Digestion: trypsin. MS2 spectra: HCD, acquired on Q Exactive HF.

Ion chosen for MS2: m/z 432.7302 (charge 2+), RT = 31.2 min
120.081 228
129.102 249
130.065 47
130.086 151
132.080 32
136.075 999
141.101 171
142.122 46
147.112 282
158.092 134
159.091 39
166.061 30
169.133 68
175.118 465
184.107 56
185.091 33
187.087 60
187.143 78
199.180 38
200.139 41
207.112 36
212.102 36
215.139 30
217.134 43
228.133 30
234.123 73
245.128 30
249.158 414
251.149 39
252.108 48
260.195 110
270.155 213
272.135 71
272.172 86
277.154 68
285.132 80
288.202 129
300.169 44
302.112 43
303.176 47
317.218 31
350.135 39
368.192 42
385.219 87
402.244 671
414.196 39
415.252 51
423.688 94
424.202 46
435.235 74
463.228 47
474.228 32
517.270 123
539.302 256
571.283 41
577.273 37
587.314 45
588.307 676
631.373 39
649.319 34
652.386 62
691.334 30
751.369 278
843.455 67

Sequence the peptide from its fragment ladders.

Converting the precursor at m/z 432.7302 (2+) to neutral mass gives 863.446 Da.

From the C-terminus, the y series, with water plus one proton (19.018) as its origin:
y1 175.118: +156.100 = R
y3 402.244: +227.126 = a gap that fits A + R, or L/I + N, or Q + V (order open)
y4 517.270: +115.026 = D
y5 588.307: +71.037 = A
y6 751.369: +163.062 = Y
From the end of the y ladder to the whole peptide (MH+): 113.08 = L/I

Partial sequence: LYAD<227.126>R. Each L may be isoleucine.

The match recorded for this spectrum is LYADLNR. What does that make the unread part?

LN accounts for the 227.126 gap (calc. 227.127).
Its calculated mass is 863.450 Da, and the precursor gives 863.446.

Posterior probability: 0.99
Annotation: 136.08 [imm(Y)], 158.09 [y(1)-17], 175.12 [y(1)], 200.14 [int(LN-28)], 228.13 [int(LN)], 249.16 [a(2)], 272.14 [y(2)-17], 277.15 [b(2)], 350.14 [int(YAD)], 385.22 [y(3)-17], 402.24 [y(3)], 414.20 [int(ADLN)], 517.27 [y(4)], 571.28 [y(5)-17], 588.31 [y(5)], 751.37 [y(6)]